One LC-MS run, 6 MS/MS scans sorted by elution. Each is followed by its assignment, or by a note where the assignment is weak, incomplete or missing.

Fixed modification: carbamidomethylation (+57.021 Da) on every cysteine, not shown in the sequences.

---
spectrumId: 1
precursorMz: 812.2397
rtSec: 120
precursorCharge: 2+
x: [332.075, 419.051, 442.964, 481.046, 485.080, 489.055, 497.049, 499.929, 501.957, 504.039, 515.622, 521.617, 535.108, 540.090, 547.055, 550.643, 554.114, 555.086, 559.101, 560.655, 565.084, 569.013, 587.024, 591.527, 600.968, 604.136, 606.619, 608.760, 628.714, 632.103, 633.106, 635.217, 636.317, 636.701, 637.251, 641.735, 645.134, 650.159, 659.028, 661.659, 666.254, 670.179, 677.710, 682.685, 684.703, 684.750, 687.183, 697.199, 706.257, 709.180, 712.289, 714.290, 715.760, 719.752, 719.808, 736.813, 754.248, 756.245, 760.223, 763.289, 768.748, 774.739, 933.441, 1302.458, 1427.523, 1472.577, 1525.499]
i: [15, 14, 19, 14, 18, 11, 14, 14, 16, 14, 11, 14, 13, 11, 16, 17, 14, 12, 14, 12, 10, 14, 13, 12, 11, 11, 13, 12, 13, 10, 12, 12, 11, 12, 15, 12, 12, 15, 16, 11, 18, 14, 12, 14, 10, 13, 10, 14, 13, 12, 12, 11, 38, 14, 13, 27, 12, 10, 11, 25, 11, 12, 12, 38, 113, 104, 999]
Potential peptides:
- DDS[+79.9663]HS[+79.9663]AEDSEDEK (confidence 0.40)
- DDS[+79.9663]HSAEDS[+79.9663]EDEK (confidence 0.15)
The fragments leave the site open.
Fragment matches (first sequence):
| m/z | ion |
|---|---|
| 535.108 | b4 |
| 604.136 | b5-H3PO4 |

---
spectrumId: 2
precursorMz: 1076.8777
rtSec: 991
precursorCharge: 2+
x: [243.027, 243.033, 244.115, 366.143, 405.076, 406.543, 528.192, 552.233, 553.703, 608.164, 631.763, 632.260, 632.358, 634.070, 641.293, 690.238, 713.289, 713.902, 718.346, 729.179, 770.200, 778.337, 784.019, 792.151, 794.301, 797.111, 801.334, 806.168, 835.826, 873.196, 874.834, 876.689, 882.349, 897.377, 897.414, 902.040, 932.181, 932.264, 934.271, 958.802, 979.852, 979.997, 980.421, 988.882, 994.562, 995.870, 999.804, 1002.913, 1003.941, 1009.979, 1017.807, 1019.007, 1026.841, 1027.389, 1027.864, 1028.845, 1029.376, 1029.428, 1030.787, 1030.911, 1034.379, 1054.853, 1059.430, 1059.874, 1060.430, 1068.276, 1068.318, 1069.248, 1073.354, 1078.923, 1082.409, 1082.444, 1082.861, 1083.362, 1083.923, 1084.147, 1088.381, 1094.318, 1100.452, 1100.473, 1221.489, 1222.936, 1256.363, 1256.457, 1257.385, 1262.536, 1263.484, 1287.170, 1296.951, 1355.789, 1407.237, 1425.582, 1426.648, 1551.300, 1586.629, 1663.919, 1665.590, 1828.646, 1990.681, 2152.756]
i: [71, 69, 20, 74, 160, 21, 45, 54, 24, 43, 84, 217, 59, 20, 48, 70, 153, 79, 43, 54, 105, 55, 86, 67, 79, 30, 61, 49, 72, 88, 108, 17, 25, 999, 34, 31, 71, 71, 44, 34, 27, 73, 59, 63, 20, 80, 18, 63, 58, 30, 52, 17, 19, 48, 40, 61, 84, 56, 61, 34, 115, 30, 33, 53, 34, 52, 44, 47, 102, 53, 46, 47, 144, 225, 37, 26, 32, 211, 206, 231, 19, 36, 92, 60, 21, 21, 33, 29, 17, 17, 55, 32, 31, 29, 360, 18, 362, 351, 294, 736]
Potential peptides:
- QTGY[+79.9663]GWICQECDSSSS[+79.9663]K (confidence 0.15)
- QT[+79.9663]GYGWICQECDSSSS[+79.9663]K (confidence 0.15)
- QTGY[+79.9663]GWICQECDSSS[+79.9663]SK (confidence 0.05)
- QT[+79.9663]GYGWICQECDSSS[+79.9663]SK (confidence 0.05)
The fragments leave the site open.
Fragment matches (first sequence):
| m/z | ion |
|---|---|
| 690.238 | y6 |
| 1665.590 | b13 |

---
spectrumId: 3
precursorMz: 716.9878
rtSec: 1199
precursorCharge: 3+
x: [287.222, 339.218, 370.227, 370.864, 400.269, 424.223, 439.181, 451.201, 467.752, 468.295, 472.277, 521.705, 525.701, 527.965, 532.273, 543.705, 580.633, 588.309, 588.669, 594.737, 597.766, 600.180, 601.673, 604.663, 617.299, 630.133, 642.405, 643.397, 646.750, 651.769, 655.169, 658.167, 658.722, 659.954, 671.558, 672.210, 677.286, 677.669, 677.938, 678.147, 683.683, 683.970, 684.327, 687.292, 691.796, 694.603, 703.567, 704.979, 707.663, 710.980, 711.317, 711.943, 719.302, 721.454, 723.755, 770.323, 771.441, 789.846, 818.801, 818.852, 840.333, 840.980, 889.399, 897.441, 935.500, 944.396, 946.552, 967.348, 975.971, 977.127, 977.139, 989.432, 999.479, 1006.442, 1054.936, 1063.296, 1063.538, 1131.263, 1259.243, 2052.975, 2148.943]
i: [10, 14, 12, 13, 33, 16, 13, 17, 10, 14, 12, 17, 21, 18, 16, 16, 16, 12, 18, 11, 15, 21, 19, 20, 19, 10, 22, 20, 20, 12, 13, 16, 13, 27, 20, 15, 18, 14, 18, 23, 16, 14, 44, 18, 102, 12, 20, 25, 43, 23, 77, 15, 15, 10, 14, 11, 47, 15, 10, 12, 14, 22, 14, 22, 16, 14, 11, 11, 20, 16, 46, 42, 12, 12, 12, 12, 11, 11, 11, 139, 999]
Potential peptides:
- T[+79.9663]ASETRSEGSEYEEIPKR (confidence 0.30)
- TASETRS[+79.9663]EGSEYEEIPKR (confidence 0.25)
- TAS[+79.9663]ETRSEGSEYEEIPKR (confidence 0.20)
- TASET[+79.9663]RSEGSEYEEIPKR (confidence 0.10)
The fragments leave the site open.
Fragment matches (first sequence):
| m/z | ion |
|---|---|
| 400.269 | y3 |
| 451.201 | b9-H3PO4²⁺ |
| 467.752 | y7²⁺ |
| 532.273 | y8²⁺ |
| 543.705 | b10²⁺ |
| 642.405 | y5 |
| 684.327 | precursor-H3PO4³⁺ |
| 710.980 | precursor-H2O³⁺ |
| 711.317 | precursor-NH3³⁺ |
| 771.441 | y6 |
| 818.801 | b14²⁺ |
| 975.971 | y17-NH3²⁺ |
| 1063.538 | y8 |
| 2148.943 | precursor |

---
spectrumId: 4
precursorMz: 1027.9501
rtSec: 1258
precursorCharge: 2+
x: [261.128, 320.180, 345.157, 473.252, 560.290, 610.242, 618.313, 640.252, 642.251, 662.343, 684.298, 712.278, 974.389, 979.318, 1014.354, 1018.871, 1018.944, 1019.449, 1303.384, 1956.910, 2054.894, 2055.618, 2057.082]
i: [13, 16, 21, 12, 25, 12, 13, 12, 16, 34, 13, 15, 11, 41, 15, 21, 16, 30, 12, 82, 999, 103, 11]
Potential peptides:
- IACKS[+79.9663]PPPESMDTPTSTR (confidence 0.45)
- IACKSPPPES[+79.9663]MDTPTSTR (confidence 0.10)
The fragments leave the site open.
Fragment matches (first sequence):
| m/z | ion |
|---|---|
| 345.157 | b3 |
| 473.252 | b4 |
| 640.252 | b5 |
| 662.343 | y6 |
| 1018.944 | precursor-H2O²⁺ |
| 1019.449 | precursor-NH3²⁺ |
| 2054.894 | precursor |

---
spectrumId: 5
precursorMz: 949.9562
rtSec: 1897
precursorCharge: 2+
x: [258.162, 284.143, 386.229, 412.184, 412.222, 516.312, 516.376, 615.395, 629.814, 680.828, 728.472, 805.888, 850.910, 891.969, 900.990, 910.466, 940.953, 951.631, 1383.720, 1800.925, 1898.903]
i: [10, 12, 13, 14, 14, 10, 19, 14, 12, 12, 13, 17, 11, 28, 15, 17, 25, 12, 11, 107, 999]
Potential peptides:
- [-17.0265]-QAQTQTS[+79.9663]PEHLVLQQK (confidence 0.85)
Formula: C78H128N23O30P
Fragment matches:
| m/z | ion |
|---|---|
| 412.184 | b4 |
| 516.312 | y4 |
| 615.395 | y5 |
| 629.814 | y10²⁺ |
| 728.472 | y6 |
| 940.953 | precursor-H2O²⁺ |
| 1898.903 | precursor |

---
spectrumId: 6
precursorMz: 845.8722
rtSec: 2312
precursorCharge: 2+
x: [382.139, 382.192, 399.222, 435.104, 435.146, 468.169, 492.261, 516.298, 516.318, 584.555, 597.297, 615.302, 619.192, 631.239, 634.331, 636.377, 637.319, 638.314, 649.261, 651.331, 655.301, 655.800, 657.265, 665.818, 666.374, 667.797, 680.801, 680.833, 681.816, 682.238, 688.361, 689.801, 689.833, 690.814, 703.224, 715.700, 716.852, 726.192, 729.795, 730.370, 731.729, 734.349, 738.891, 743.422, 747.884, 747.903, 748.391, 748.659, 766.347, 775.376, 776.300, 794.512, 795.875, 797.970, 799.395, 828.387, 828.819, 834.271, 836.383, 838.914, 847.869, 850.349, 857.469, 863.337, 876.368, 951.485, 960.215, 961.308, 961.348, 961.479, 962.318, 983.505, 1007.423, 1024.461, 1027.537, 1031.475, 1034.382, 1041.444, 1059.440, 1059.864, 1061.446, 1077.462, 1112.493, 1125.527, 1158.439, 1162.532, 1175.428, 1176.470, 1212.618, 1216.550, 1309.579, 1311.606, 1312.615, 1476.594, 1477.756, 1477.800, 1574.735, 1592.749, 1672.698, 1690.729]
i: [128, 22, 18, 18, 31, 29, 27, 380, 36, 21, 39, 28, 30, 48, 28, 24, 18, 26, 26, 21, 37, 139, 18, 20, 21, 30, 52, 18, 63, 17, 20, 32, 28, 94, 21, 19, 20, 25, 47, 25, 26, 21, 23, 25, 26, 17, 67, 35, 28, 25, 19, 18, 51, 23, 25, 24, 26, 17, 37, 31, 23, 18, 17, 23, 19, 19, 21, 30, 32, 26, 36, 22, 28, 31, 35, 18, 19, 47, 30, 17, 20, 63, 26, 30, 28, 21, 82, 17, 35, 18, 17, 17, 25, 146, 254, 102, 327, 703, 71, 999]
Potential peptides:
- TIS[+79.9663]PSTS[+79.9663]NNIPLMR (confidence 0.90)
- TIS[+79.9663]PST[+79.9663]SNNIPLMR (confidence 0.05)
The fragments leave the site open.
Formula: C64H113N19O28P2S
Fragment matches (first sequence):
| m/z | ion |
|---|---|
| 382.139 | b3 |
| 516.298 | y4 |
| 649.261 | b6-H2O |
| 655.301 | y11²⁺ |
| 689.801 | y12-H3PO4²⁺ |
| 729.795 | y12-H2O²⁺ |
| 743.422 | y6 |
| 834.271 | b7 |
| 850.349 | b8-H3PO4 |
| 857.469 | y7 |
| 1007.423 | y8-NH3 |
| 1024.461 | y8 |
| 1027.537 | y9-H3PO4 |
| 1077.462 | b10-H3PO4 |
| 1125.527 | y9 |
| 1175.428 | b10 |
| 1309.579 | y11 |
| 1476.594 | y12 |
| 1690.729 | precursor |

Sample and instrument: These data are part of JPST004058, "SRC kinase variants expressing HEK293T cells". The sample under study is from Homo sapiens. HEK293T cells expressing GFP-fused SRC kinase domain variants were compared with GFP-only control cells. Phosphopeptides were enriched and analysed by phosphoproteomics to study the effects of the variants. Sample conditions: strain: HEK293T; material: cell lysate; extract: TiO2 phosphopeptide enrichment. For digestion, trypsin was used.